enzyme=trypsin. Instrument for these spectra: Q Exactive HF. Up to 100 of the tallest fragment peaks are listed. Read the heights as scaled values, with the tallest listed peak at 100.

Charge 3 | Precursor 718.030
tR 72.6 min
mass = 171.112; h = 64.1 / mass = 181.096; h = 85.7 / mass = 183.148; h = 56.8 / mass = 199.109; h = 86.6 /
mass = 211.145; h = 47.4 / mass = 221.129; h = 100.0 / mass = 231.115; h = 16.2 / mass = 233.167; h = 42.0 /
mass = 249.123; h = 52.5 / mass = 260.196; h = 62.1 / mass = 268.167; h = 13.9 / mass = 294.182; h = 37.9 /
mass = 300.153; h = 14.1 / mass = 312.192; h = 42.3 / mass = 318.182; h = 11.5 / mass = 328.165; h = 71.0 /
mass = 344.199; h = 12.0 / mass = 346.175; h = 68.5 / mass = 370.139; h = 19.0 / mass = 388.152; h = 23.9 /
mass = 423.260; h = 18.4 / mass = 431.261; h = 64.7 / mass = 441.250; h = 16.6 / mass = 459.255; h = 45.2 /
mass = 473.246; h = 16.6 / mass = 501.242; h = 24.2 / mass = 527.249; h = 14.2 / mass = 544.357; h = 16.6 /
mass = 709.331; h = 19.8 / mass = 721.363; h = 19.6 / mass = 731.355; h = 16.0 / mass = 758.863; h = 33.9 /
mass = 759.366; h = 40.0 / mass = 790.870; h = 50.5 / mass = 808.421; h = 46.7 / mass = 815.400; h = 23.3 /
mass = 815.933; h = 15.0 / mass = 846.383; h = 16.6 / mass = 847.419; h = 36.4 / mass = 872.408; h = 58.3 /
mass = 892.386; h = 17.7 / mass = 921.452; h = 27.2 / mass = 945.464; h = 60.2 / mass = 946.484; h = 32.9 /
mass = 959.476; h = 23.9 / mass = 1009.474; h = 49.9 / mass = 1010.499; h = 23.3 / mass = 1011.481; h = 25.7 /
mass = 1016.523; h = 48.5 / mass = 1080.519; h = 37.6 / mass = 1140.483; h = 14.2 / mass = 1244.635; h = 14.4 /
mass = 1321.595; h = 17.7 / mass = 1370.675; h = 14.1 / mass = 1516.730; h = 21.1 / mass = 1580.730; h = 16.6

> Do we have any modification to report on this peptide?
Yes, this peptide carries oxidation on M16.

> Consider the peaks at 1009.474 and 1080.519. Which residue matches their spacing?
That is a gap of 71.045, so it matches alanine (A) (residue mass 71.037).

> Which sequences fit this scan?
LPTFLGGSADLAHSNM(ox)TYIK
Certainty: almost certain

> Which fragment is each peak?
a2 at 183.148, b2 at 211.145, y2 at 260.196, b3-H2O at 294.182, int(ADL) at 300.153, b3 at 312.192, int(FLG) at 318.182, int(PTF-H2O) at 328.165, int(PTF) at 346.175, y3 at 423.260, a4 at 431.261, b4-H2O at 441.250, b4 at 459.255, y15++ at 790.870, y7-CH4SO at 808.421, y16++ at 847.419, y7 at 872.408, b10 at 959.476, y8 at 1009.474, y19-NH3++ at 1011.481, y9 at 1080.519, y15-CH4SO at 1516.730, y15 at 1580.730

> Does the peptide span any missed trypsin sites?
No, none.